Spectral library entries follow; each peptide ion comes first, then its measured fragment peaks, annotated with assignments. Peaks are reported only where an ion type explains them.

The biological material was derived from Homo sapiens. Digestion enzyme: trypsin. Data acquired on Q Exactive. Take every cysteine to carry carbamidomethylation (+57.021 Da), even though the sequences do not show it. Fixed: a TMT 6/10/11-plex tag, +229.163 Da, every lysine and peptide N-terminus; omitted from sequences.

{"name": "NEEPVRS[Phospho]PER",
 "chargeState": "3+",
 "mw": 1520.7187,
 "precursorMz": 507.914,
 "peaks": {"112.087": [31, "imm. R-NH3"],"157.108": [6, "y1-H2O"],"158.092": [21, "y1-NH3"],"175.119": [100, "y1"],"230.170": [33, "cleaved tag"],"316.218": [7, "a1"],"344.212": [32, "b1"],"401.213": [31, "y3"],"411.732": [9, "y7-H3PO4(2+)"],"445.259": [27, "a2"],"470.234": [13, "y4-H3PO4"],"473.255": [64, "b2"],"476.248": [10, "y8-H3PO4(2+)"],"477.763": [6, "b6(2+)"],"574.302": [21, "a3"],"602.296": [69, "b3"],"699.350": [8, "b4"],"798.418": [7, "b5"]}}
Probability correct: 99%

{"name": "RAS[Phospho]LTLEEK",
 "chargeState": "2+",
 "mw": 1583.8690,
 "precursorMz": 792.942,
 "peaks": {"230.170": [100, "cleaved tag"],"376.275": [29, "y1"],"386.271": [15, "b1"],"429.314": [4, "a2"],"440.280": [3, "b2-NH3"],"457.306": [3, "b2"],"505.316": [11, "y2"],"526.329": [16, "b3-H3PO4"],"616.350": [3, "y3-H2O"],"634.359": [7, "y3"],"639.412": [4, "b4-H3PO4"],"743.951": [60, "p-H3PO4(2+)"],"747.442": [6, "y4"],"848.489": [6, "y5"],"961.575": [4, "y6"],"982.586": [5, "b7-H3PO4"],"1030.595": [6, "y7-H3PO4"],"1101.634": [8, "y8-H3PO4"],"1111.627": [6, "b8-H3PO4"]}}
Probability correct: 99%

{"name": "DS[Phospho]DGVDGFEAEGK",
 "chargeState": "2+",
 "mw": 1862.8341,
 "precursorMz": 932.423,
 "peaks": {"120.080": [15, "imm. F"],"230.170": [100, "cleaved tag"],"345.196": [28, "b1"],"376.275": [26, "y1"],"414.218": [14, "b2-H3PO4"],"433.297": [28, "y2"],"529.245": [33, "b3-H3PO4"],"562.339": [10, "y3"],"627.224": [6, "b3"],"633.378": [14, "y4"],"800.361": [20, "b6-H3PO4"],"883.436": [9, "p-H3PO4(2+)"],"898.338": [5, "b6"],"966.505": [23, "y7"],"1081.534": [5, "y8"],"1133.494": [6, "b9-H3PO4"],"1237.624": [15, "y10"]}}
Probability correct: 99%